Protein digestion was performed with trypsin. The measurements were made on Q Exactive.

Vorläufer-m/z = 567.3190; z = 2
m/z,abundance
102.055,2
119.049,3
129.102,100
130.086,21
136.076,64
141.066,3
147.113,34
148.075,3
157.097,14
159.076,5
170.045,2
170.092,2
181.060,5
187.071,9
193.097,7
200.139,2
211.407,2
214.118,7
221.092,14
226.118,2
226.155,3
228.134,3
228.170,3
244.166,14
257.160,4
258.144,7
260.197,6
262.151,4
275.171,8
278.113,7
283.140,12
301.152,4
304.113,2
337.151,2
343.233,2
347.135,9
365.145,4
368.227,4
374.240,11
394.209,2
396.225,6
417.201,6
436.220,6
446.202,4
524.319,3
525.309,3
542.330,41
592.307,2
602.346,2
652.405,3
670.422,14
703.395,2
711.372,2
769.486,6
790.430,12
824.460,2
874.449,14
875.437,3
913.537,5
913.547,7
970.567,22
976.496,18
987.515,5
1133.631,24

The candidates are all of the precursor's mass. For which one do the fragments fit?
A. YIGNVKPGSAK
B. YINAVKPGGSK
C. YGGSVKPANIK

The answer is C. Matching the b and y ions to the spectrum gives 3 for A, 3 for B and 14 for C.

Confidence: very strong, 99%
Peak assignments:
129.102 → y1-H2O
130.086 → y1-NH3
136.076 → imm(Y)
147.113 → y1
193.097 → a2
200.139 → NI-CO internal
221.092 → b2
226.155 → KP internal
228.134 → NI internal
228.170 → VK internal
260.197 → y2
278.113 → b3
283.140 → PAN internal
301.152 → GGSV internal
337.151 → a4
347.135 → b4-H2O
365.145 → b4
374.240 → y3
396.225 → PANI internal
446.202 → b5-H2O
525.309 → y5-NH3
542.330 → y5
592.307 → b6
670.422 → y6
769.486 → y7
874.449 → b9
913.547 → y9
970.567 → y10
987.515 → b10
1133.631 → precursor